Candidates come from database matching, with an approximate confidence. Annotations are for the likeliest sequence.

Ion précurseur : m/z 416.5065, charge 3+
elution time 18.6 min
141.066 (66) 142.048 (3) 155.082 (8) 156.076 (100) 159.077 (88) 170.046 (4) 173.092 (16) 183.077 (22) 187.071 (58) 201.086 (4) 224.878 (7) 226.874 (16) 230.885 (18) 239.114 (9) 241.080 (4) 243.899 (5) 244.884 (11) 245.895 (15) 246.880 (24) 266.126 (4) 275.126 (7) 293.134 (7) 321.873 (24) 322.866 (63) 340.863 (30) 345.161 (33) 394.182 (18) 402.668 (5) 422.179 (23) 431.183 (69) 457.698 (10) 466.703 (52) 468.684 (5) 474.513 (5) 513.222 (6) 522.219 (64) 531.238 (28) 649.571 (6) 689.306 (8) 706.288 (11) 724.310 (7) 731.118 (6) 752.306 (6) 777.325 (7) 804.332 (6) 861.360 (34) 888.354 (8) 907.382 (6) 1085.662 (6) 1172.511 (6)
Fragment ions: 156.076 y1, 159.077 a2, 431.183 y8²⁺, 522.219 y10-H2O²⁺, 187.071 b2, 466.703 y9²⁺, 861.360 y8, 345.161 y6²⁺, 531.238 y4, 422.179 y8-H2O²⁺, 183.077 int. EA-H2O, 394.182 y3, 173.092 int. EA-CO, 457.698 y9-H2O²⁺, 239.114 int. TH, 689.306 y6, 275.126 y2-H2O, 293.134 y2, 804.332 y7, 513.222 y4-H2O, 402.668 y7²⁺, 266.126 y4²⁺, 201.086 int. EA
Matches:
1. GEEAGDGTHTHH [firm]
Mods: none
Molecular formula: C49H70N18O21
Theoretical neutral mass: 1246.4963 Da
Precursor mass error: +1.1 ppm
Matched intensity: 64%
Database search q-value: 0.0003
Protein's organism: Arabidopsis thaliana
Precursor neutral mass: 1246.498 Da

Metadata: Organism: Arabidopsis thaliana. The protease here was trypsin.